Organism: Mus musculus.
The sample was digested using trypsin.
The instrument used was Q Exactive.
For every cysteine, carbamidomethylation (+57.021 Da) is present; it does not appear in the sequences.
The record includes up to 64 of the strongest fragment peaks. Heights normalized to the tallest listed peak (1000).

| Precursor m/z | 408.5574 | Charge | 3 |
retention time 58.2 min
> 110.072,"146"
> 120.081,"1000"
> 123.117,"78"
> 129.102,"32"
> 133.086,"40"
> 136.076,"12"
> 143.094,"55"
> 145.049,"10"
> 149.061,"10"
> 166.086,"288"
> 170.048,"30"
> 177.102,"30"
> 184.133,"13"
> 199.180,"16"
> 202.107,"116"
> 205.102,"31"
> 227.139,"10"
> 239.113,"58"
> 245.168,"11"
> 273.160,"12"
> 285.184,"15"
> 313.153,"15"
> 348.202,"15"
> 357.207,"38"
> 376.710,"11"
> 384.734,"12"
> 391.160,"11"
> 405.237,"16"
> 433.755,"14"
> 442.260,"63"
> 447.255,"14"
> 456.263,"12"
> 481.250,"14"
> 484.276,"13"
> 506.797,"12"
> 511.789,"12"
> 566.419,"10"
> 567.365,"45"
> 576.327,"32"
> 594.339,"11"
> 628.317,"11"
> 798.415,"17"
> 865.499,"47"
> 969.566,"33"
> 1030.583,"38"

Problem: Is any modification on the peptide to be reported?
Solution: No, nothing to report.

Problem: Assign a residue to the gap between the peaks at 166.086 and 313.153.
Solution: Subtraction gives 147.067, which matches the residue mass of phenylalanine (F) (147.068).

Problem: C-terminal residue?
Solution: F = phenylalanine.

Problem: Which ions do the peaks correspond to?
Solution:
- imm(H), 110.072
- imm(F), 120.081
- y1, 166.086
- b2, 239.113
- y2, 313.153
- b9-H2O++, 447.255
- b5, 481.250
- b6-H2O, 576.327
- b6, 594.339

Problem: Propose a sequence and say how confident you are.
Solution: {"HTGGKILGFFF": "99%"}

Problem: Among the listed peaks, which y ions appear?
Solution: y1 and y2.